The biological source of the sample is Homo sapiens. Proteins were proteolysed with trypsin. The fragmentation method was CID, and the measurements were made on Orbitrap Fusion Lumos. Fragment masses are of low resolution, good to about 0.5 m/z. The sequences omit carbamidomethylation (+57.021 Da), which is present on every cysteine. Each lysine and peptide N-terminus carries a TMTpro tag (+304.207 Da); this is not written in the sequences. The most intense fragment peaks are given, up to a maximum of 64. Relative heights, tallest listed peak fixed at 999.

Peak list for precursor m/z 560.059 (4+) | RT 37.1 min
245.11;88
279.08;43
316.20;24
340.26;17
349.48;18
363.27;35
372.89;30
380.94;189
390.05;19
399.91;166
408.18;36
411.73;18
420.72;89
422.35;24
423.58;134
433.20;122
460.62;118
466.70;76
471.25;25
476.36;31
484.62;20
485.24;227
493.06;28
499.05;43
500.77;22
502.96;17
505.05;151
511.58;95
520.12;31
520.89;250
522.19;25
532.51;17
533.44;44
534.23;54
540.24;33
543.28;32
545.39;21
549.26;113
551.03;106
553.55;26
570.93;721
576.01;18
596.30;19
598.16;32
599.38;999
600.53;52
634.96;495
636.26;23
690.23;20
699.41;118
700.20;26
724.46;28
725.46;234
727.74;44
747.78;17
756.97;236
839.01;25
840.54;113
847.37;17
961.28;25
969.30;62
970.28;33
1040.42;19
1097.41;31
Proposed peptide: QEYDEAGPSIVHRK
Estimated probability: 99%
Mods: only the fixed ones
Share of listed intensity explained: 76%
Backbone bonds with an ion: 8 of 13
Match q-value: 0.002
Observed mass: 2236.207 Da
Interpreted peaks:
mz,ion
372.89,y3^2
422.35,y4^2
570.93,y7^2
380.94,y7^3
599.38,y8^2
399.91,y8^3
634.96,y9^2
423.58,y9^3
699.41,y10^2
756.97,y11^2
505.05,y11^3
433.20,b1
725.46,b3
840.54,b4
420.72,b4^2
969.30,b5
485.24,b5^2
520.89,b6^2
1097.41,b7
549.26,b7^2
545.39,b2-NH3
534.23,a2
970.28,b5 13C